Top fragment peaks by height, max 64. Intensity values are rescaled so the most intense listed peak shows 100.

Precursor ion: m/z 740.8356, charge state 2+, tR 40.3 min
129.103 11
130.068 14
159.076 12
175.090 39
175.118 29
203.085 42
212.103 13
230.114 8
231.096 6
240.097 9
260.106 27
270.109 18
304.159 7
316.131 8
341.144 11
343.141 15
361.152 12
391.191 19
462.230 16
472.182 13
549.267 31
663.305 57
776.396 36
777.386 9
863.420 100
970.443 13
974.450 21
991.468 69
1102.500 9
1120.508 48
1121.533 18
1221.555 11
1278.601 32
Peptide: MAGTEQSLNSASER
P(correct): 0.99
Modifications: none
Molecular formula: C57H97N19O25S
Theoretical neutral mass: 1479.6624 Da
Mass error: -3.9 ppm
Explained intensity: 86%
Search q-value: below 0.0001
From protein: Laminin subunit beta-2 (Lamb2, P15800)
Precursor neutral mass: 1479.657 Da
Order not shown by the fragments: M1-A2
Annotated peaks:
159.076  int GT
175.090  a2
175.118  y1
203.085  b2
212.103  int AGT-H2O
230.114  int AGT
231.096  int TE
260.106  b3
304.159  y2
343.141  b4-H2O
361.152  b4
391.191  y3
462.230  y4
472.182  b5-H2O
549.267  y5
663.305  y6
776.396  y7
863.420  y8
974.450  y9-NH3
991.468  y9
1102.500  y10-H2O
1120.508  y10
1221.555  y11
1278.601  y12

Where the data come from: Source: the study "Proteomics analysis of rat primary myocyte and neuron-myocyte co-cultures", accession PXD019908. Organism: Rattus norvegicus. Proteins were digested with trypsin. Measurements were performed with Q Exactive as the instrument.